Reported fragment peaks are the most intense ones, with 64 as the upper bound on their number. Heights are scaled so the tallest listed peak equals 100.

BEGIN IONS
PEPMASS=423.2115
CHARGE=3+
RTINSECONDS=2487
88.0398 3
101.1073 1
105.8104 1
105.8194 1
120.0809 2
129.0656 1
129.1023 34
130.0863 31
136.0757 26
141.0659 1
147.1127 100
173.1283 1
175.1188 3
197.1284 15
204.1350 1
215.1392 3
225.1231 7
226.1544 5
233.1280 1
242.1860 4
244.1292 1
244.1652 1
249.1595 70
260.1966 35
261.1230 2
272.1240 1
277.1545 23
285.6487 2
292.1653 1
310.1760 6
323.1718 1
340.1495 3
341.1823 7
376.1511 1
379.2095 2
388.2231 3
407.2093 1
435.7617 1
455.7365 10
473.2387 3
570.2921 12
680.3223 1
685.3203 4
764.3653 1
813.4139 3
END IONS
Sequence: ELDPKDPYYK [high, 99%]
Calculated mass: 1266.6132 Da
Bonds covered: 7 of 9
Precursor neutral mass: 1266.613 Da
Labelled peaks:
mz,ion
147.1127,y1
129.1023,y1-H2O
130.0863,y1-NH3
136.0757,imm(Y)
570.2921,y4
455.7365,y7^2
225.1231,b2-H2O
341.1823,int(DPK)
310.1760,y2
226.1544,int(PK)
685.3203,y5
215.1392,a2
813.4139,y6
88.0398,imm(D)
473.2387,y3
340.1495,b3-H2O
261.1230,int(PY)
285.6487,y4^2
680.3223,b6-H2O
407.2093,y6^2
292.1653,y2-H2O
376.1511,int(DPY)
233.1280,int(PY-CO)
101.1073,imm(K)
244.1292,int(KD)
764.3653,int(PKDPYY)

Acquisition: This sample is of Segatella baroniae B14 origin. The sample: strain: B14; material: cells; medium: M2-B. The proteins underwent trypsin digestion. Spectra were acquired by HCD fragmentation; the instrument was Q Exactive HF.